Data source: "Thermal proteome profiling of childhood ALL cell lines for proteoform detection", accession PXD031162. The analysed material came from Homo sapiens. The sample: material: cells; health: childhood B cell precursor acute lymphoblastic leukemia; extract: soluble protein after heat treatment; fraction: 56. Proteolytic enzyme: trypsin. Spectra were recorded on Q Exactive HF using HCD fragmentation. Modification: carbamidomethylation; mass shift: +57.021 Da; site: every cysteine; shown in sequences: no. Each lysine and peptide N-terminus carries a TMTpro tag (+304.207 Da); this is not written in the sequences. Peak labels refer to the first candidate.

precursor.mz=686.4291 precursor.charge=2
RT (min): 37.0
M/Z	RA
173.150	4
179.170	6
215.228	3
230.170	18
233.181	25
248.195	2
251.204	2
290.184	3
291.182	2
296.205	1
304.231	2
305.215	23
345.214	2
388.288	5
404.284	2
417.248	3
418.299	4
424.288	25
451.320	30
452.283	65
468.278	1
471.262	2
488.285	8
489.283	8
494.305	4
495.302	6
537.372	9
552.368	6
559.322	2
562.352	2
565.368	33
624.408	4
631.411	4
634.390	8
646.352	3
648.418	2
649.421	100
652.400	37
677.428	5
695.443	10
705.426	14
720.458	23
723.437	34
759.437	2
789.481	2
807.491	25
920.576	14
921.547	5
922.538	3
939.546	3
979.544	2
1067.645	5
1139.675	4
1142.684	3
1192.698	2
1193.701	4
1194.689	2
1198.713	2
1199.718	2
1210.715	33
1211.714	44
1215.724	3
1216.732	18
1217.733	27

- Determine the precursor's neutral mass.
  The expression (m/z − 1.00728) × 2 evaluates to 1370.844 Da.

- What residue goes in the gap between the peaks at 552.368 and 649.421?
  Delta = 97.053; match: proline (P) (residue mass 97.053).

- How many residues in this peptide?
  7 residues in total.

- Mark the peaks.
  305.215: whole tag; 424.288: a1; 451.320: y1; 452.283: b1; 537.372: a2; 552.368: y2; 565.368: b2; 624.408: a3; 631.411: y3-18; 634.390: b3-18; 649.421: y3; 652.400: b3; 677.428: p-18(2+); 695.443: a4; 705.426: b4-18; 720.458: y4; 723.437: b4; 789.481: y5-18; 807.491: y5; 920.576: y6

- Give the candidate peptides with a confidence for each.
  FISAPTK (confident, 99%)